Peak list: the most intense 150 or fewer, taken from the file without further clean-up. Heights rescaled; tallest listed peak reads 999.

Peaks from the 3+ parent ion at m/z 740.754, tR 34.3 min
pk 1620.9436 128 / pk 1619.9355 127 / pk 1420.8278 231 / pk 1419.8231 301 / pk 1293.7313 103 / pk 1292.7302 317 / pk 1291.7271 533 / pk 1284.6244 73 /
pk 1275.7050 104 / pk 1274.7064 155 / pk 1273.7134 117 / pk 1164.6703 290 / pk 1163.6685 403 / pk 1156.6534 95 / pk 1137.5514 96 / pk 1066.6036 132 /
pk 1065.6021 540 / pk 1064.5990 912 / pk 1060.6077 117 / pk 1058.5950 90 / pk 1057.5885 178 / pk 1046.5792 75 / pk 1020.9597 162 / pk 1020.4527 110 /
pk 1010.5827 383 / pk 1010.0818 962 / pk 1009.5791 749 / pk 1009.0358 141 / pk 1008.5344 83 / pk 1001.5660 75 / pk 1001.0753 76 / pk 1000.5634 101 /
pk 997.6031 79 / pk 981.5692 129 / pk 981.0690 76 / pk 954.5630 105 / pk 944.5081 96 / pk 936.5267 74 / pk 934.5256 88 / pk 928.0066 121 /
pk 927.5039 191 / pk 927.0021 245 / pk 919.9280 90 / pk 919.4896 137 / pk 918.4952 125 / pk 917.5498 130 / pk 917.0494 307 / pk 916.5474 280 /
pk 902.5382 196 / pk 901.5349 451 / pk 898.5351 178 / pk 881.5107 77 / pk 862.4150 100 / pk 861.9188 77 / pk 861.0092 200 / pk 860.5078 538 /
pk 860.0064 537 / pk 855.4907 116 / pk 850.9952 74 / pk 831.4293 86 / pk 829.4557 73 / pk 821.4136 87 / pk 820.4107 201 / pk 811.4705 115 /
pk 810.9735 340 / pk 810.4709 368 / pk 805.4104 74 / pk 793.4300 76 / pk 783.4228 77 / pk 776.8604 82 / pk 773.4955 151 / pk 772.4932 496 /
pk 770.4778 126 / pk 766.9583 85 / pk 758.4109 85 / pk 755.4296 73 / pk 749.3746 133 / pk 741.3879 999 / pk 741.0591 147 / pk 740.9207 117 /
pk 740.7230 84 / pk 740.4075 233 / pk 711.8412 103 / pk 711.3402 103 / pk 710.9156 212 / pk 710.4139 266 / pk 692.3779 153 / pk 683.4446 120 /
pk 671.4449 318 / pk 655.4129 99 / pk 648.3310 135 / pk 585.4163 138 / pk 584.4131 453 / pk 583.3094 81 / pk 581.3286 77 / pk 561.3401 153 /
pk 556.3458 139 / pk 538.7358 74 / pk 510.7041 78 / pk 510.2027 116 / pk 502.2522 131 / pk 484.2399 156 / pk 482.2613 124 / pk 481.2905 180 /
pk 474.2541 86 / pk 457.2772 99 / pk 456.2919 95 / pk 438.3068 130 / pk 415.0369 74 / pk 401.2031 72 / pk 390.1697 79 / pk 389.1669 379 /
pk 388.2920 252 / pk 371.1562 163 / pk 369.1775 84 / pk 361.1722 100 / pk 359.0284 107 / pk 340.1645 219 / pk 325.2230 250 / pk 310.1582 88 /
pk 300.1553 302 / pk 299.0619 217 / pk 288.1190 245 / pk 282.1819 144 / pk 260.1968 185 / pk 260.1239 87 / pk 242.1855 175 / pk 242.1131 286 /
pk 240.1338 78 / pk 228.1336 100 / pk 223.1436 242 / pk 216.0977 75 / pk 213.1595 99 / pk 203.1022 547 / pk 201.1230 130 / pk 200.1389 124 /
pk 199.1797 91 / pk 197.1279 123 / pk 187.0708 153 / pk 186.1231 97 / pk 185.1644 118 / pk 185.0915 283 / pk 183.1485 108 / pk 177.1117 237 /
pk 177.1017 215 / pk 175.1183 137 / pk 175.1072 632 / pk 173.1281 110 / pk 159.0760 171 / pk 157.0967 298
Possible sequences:
#1 TTGEIVSIKQVYETSPVKIK	0.99
Matched intensity: 65%
Organism: Drosophila melanogaster
Order not fixed by the main ion series: P16-V17, I19-K20
Labelled peaks: 260.1968: y(2) | 388.2920: y(3) | 584.4131: y(5) | 671.4449: y(6) | 772.4932: y(7) | 901.5349: y(8) | 1064.5990: y(9) | 1163.6685: y(10) | 1291.7271: y(11) | 1419.8231: y(12) | 710.4139: y(12)++ | 766.9583: y(13)++ | 1619.9355: y(14) | 810.4709: y(14)++ | 860.0064: y(15)++ | 916.5474: y(16)++ | 981.0690: y(17)++ | 1009.5791: y(18)++ | 203.1022: b(2) | 260.1239: b(3) | 389.1669: b(4) | 502.2522: b(5) | 1057.5885: b(10) | 1156.6534: b(11) | 242.1855: y(2)-H2O | 1046.5792: y(9)-H2O | 1273.7134: y(11)-H2O | 1274.7064: y(11)-NH3 | 850.9952: y(15)-H2O++ | 185.0915: b(2)-H2O | 242.1131: b(3)-H2O | 371.1562: b(4)-H2O | 484.2399: b(5)-H2O | 583.3094: b(6)-H2O | 783.4228: b(8)-H2O | 175.1072: a(2) | 361.1722: a(4) | 474.2541: a(5) | 159.0760: internal TG | 173.1281: internal SI-CO | 185.1644: internal IV-CO | 187.0708: internal GE | 197.1279: internal PV | 200.1389: internal QV-CO | 201.1230: internal SI | 213.1595: internal IV | 228.1336: internal QV | 288.1190: internal TGE | 300.1553: internal GEI | 325.2230: internal PVK | 401.2031: internal TGEI | 438.3068: internal PVKI | 457.2772: internal SIKQ | 390.1697: b(4) isotope | 585.4163: y(5) isotope | 710.9156: y(12)++ isotope | 773.4955: y(7) isotope | 810.9735: y(14)++ isotope | 811.4705: y(14)++ 2nd isotope | 860.5078: y(15)++ isotope | 861.0092: y(15)++ 2nd isotope | 902.5382: y(8) isotope | 917.0494: y(16)++ isotope | 917.5498: y(16)++ 2nd isotope | 981.5692: y(17)++ isotope | 1010.0818: y(18)++ isotope | 1010.5827: y(18)++ 2nd isotope | 1058.5950: b(10) isotope | 1065.6021: y(9) isotope | 1066.6036: y(9) 2nd isotope | 1164.6703: y(10) isotope | 1275.7050: y(11)-NH3 isotope | 1292.7302: y(11) isotope | 1293.7313: y(11) 2nd isotope | 1420.8278: y(12) isotope | 1620.9436: y(14) isotope

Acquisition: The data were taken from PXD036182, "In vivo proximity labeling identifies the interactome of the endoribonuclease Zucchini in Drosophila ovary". Sample source (organism): Drosophila melanogaster. The proteins were cleaved with trypsin. The instrument was Orbitrap Eclipse, and the fragmentation method was HCD.